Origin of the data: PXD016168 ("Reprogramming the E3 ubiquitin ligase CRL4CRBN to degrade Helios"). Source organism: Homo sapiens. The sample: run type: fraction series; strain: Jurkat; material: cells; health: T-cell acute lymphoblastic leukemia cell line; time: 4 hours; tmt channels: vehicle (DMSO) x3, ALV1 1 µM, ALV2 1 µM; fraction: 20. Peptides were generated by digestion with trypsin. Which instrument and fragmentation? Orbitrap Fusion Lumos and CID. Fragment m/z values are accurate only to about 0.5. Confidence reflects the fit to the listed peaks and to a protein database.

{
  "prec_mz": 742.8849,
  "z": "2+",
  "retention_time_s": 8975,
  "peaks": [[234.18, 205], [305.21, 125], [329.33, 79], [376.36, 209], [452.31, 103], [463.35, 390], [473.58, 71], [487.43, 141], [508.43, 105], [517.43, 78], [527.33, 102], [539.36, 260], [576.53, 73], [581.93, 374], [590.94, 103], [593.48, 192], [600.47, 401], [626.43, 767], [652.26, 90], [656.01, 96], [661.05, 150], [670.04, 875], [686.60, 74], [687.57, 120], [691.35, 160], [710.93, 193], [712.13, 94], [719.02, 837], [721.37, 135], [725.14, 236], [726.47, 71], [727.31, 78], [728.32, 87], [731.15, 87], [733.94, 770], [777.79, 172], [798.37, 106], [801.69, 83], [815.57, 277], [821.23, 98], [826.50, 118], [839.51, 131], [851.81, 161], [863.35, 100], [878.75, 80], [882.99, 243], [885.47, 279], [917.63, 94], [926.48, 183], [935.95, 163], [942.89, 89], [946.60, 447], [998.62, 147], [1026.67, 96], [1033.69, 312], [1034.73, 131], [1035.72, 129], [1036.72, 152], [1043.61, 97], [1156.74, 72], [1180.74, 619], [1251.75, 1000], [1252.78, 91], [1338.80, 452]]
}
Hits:
- [TMT6plex]-ASVLSQMSFASQ, probability 99%
Modified residues: a TMT 6/10/11-plex tag on the N-terminus; Elemental formula: C61[13C]4H106N15[15N]O21S; Calculated monoisotopic mass: 1483.7544 Da; Precursor mass error: +0.6 ppm; Matched intensity: 43%; Bond coverage: 9 of 11; Order not fixed by the main ion series: A1-V3
Peaks accounted for:
y2	234.18
y3	305.21
y4	452.31
y5	539.36
y7	798.37
y8	885.47
y9	998.62
b3	487.43
b4	600.47
b5	687.57
b6	815.57
b7	946.60
b8	1033.69
b9	1180.74
b10	1251.75
b11	1338.80
precursor-H2O²⁺	733.94
b8 isotope	1034.73
b10 isotope	1252.78